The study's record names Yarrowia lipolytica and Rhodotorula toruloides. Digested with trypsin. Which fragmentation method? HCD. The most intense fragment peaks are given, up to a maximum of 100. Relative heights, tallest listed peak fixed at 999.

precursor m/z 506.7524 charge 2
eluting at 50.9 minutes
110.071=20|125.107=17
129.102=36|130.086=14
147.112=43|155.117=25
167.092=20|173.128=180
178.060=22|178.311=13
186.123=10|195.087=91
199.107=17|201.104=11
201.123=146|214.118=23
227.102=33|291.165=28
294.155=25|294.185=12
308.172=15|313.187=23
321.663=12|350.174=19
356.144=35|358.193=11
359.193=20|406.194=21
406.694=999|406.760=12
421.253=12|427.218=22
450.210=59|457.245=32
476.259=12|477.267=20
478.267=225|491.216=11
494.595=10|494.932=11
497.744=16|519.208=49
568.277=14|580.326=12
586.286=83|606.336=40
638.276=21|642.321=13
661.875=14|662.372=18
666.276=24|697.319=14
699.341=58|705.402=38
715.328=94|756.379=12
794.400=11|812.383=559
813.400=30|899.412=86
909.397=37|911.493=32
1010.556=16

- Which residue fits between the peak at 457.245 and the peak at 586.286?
  A gap of 129.041 fits glutamate (E), residue mass 129.043.

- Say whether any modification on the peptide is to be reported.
  None.

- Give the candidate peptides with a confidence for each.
  LSPEEYFK (0.99)

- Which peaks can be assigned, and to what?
  y1-H2O+ 129.10
y1-NH3+ 130.09
y1+ 147.11
a2+ 173.13
internal PE-CO 199.11
b2+ 201.12
internal PE 227.10
internal PEE 356.14
y6++ 406.69
b4+ 427.22
y7++ 450.21
y3+ 457.25
precursor-H2O++ 497.74
internal PEEY 519.21
y4-H2O+ 568.28
y4+ 586.29
internal PEEYF 666.28
y5-H2O+ 697.32
y5+ 715.33
y6+ 812.38
y7+ 899.41

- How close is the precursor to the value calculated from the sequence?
  That is an error of -1.1 ppm, since the calculated m/z is 506.7529.

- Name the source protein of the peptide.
  GDP-mannose 4,6 dehydratase (RHTO0S_03e11452g, A0A061AV58, Rhodotorula toruloides), residues 43 to 50; the same sequence is also encoded elsewhere (other genes: 1).